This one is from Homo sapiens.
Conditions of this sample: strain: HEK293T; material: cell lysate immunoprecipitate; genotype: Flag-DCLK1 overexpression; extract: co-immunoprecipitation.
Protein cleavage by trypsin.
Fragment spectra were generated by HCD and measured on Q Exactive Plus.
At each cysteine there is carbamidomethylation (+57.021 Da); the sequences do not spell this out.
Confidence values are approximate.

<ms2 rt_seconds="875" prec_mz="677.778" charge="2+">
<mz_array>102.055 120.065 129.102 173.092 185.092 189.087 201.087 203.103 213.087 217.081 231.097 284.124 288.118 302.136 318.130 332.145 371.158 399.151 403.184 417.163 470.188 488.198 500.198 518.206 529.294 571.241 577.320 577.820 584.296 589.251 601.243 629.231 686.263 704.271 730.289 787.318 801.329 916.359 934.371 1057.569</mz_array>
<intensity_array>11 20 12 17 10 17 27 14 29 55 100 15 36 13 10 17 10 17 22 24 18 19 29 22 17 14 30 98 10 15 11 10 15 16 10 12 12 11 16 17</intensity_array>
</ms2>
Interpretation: TDAEATDTEATET 0.99
Elemental formula: C52H83N13O29
Intensity explained: 58%
Bond coverage: 7 of 12
Protein match: Small ribosomal subunit protein bS16m (MRPS16, Q9Y3D3)
Observed mass: 1353.541 Da
Stretches of unproven order: T1-D2, T8-E12
Ion assignments:
231.10 y2-H2O
217.08 b2
288.12 b3
201.09 int AE
417.16 b4
403.18 y4-H2O
120.07 y1
488.20 b5
470.19 b5-H2O
189.09 a2
173.09 int AT
332.15 y3-H2O
399.15 b4-H2O
704.27 b7
284.12 int EAT-H2O
589.25 b6
686.26 b7-H2O
571.24 b6-H2O
302.14 int EAT
916.36 b9-H2O
102.06 y1-H2O
318.13 int TDT